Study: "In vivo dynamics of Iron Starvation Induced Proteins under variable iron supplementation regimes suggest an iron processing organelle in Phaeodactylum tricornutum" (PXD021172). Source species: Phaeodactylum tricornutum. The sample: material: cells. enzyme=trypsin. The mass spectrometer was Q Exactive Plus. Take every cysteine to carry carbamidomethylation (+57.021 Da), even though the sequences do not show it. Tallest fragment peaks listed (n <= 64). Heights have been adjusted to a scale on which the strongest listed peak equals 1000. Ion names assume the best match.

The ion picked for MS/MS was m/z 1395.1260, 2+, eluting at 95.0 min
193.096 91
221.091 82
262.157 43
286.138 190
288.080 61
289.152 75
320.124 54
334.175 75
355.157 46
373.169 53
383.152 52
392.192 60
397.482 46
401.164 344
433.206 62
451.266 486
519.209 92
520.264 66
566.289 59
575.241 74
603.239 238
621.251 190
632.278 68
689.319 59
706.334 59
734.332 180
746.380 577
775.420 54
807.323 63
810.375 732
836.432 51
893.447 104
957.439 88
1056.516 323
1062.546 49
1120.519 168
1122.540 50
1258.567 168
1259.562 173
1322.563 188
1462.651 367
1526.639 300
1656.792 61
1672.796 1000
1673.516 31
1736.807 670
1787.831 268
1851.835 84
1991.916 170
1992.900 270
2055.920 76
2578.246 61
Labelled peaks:
y3: 451.266
y4: 566.289
y6: 810.375
y7: 957.439
y8: 1120.519
y10: 1322.563
y12: 1526.639
y14: 1736.807
y15: 1851.835
y17: 2055.920
b2: 221.091
b3: 334.175
b6: 621.251
b7: 734.332
y6-CH4SO: 746.380
y7-CH4SO: 893.447
y8-CH4SO: 1056.516
y10-CH4SO: 1258.567
y12-CH4SO: 1462.651
y14-CH4SO: 1672.796
y15-CH4SO: 1787.831
y17-CH4SO: 1991.916
b6-H2O: 603.239
a2: 193.096
a7: 706.334
IGD internal: 286.138
GDD internal: 288.080
GFD internal: 320.124
IGDD internal: 401.164
DIGF internal: 433.206
y10-CH4SO iso1: 1259.562
Matches:
1. GYIGDDIGFDPLGFSDYFPM(ox)DYLR, almost certain
Modified residues: oxidation on M20; Elemental formula: C130H177N27O40S; Monoisotopic mass: 2788.2367 Da; Mass error: +0.3 ppm; Intensity explained: 84%; Backbone bonds with an ion: 13 of 23; Protein: Protein fucoxanthin chlorophyll a/c protein (Lhcr12, B7FQE0); Location: 49-72; Protein's organism: Phaeodactylum tricornutum; Residues the ladder does not order: G1-Y2, G4-D6, G8-F9, P11-L12, G13-F14, S15-D16, P19-M20, Y22-R24